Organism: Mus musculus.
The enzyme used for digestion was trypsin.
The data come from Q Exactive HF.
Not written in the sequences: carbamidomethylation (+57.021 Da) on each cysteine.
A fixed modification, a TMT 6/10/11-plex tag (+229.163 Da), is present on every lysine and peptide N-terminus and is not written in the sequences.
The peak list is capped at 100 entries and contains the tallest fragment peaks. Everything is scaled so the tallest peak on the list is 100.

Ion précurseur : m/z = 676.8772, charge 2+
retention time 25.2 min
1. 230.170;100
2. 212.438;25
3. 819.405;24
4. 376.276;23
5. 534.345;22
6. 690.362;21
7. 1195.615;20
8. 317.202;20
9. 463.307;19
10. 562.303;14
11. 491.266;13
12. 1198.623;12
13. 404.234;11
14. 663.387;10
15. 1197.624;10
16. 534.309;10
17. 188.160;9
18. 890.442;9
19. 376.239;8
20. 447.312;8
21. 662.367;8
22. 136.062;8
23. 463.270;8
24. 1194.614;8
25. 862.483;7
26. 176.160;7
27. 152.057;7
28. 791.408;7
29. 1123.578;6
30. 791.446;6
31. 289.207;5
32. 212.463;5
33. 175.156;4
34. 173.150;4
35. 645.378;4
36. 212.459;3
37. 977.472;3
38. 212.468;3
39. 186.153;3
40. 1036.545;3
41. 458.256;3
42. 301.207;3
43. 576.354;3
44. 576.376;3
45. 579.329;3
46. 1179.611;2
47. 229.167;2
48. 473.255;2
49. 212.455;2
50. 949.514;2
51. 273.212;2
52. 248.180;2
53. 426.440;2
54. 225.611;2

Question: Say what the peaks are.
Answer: 230.170 -> intact tag, 289.207 -> a1, 317.202 -> b1, 376.239 -> a2, 376.276 -> y1, 404.234 -> b2, 463.270 -> a3, 463.307 -> y2, 473.255 -> b3-18, 491.266 -> b3, 534.309 -> a4, 534.345 -> y3, 562.303 -> b4, 645.378 -> y4-18, 662.367 -> a5, 663.387 -> y4, 690.362 -> b5, 791.408 -> a6, 791.446 -> y5, 819.405 -> b6, 862.483 -> y6, 890.442 -> b7, 949.514 -> y7, 977.472 -> b8, 1036.545 -> y8

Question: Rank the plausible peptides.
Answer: SSSAQEASK, confident

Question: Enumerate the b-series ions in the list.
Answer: b1, b2, b3, b4, b5, b6, b7 and b8.

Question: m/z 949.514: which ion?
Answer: m/z 949.514: y7, the last 7 residues (SAQEASK), charge 1+.

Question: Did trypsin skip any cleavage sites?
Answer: Zero missed sites.

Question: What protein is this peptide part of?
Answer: Delta(3,5)-Delta(2,4)-dienoyl-CoA isomerase, mitochondrial (Ech1, O35459), residues 35 to 43.